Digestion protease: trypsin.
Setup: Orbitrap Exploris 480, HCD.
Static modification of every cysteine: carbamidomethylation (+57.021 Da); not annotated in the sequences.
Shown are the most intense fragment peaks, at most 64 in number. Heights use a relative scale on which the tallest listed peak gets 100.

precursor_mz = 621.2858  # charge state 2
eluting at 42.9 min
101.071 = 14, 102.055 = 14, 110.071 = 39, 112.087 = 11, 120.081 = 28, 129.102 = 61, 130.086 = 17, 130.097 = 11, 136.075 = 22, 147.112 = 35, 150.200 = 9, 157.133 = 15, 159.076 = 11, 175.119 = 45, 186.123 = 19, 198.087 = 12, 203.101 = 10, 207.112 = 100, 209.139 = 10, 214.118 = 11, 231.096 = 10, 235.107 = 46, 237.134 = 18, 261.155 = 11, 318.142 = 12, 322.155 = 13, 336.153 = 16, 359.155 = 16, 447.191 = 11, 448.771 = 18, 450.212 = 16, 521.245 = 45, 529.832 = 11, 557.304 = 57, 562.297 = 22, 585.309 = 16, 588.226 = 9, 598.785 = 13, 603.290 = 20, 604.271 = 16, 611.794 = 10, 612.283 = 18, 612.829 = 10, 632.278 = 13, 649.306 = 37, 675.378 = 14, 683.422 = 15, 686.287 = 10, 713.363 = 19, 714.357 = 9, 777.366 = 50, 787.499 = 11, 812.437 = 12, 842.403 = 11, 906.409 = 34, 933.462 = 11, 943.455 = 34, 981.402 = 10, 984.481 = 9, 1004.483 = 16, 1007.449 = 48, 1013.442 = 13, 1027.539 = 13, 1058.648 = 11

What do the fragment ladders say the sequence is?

The uncharged mass of the precursor at m/z 621.2858 (2+) is 1240.557 Da.

y ladder, read from the C-terminal end, beginning with water plus a proton (19.018):
y1 175.119: +156.101 = R
y2 322.155: +147.036 = M(+15.99)
y3 450.212: +128.057 = Q
y4 521.245: +71.033 = A
y5 649.306: +128.061 = Q
y6 777.366: +128.060 = Q
y7 906.409: +129.043 = E
y8 1007.449: +101.040 = T
Delta (MH+ - last y): 234.12 = maybe A + Y, or F + S, or H + P; order not shown

In the b series, reading runs from the N-terminus and begins at a proton (1.007):
b2 235.107: +234.100 = maybe A + Y, or F + S, or H + P; order not shown
b3 336.153: +101.046 = T

These steps get as far as [gap 234.100]TEQQAQM[+15.9949]R, leaving the gaps open.

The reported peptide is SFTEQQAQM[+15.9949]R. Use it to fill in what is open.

234.100: SF, 234.100 by calculation
The peptide's calculated mass is 1240.551 Da.

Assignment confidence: 0.99
Fragment assignments: 101.071: immonium Q; 102.055: immonium E; 112.087: immonium R-NH3; 120.081: immonium F; 175.119: y1; 203.101: int TE-CO; 207.112: a2; 231.096: int TE; 235.107: b2; 318.142: b3-H2O; 322.155: y2; 336.153: b3; 359.155: int TEQ; 447.191: b4-H2O; 450.212: y3; 521.245: y4; 585.309: y5-CH4SO; 612.283: p-H2O^2+; 632.278: y5-NH3; 649.306: y5; 713.363: y6-CH4SO; 777.366: y6; 906.409: y7; 943.455: y8-CH4SO; 1007.449: y8